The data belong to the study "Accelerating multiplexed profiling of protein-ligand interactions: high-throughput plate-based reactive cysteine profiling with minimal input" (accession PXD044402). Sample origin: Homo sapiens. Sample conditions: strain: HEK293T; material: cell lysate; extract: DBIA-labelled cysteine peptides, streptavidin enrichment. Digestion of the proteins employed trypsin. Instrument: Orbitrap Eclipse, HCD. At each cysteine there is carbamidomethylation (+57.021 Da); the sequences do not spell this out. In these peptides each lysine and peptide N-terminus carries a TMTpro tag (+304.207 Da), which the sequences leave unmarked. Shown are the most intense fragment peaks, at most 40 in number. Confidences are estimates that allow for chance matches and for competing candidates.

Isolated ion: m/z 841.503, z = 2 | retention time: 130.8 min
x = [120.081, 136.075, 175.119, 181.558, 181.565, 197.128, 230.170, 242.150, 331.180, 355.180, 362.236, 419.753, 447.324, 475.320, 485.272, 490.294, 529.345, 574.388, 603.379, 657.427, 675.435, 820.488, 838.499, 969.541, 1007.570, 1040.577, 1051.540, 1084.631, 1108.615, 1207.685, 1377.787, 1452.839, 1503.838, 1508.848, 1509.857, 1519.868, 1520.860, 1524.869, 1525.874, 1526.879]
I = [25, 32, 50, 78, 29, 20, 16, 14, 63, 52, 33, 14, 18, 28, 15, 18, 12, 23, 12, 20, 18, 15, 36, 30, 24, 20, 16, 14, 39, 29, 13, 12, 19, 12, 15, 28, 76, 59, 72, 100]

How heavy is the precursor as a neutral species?
Mass (neutral) 1680.991 Da, computed as (m/z − 1.00728) × 2.

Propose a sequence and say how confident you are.
GLVTYMALGLALR
Conf.: 0.99

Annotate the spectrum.
175.12 -> y1, 529.35 -> y5, 1007.57 -> y9, 1108.62 -> y10, 1207.69 -> y11, 362.24 -> b1, 475.32 -> b2, 574.39 -> b3, 675.44 -> b4, 838.50 -> b5, 969.54 -> b6, 1040.58 -> b7, 657.43 -> b4-H2O, 820.49 -> b5-H2O, 447.32 -> a2, 242.15 -> internal-ALG, 136.08 -> Imm-Y

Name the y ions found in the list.
y1, y5, y9, y10 and y11.

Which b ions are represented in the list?
b1, b2, b3, b4, b5, b6 and b7.

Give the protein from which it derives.
CCR4-NOT transcription complex subunit 1 (CNOT1, A5YKK6), residues 924 to 936.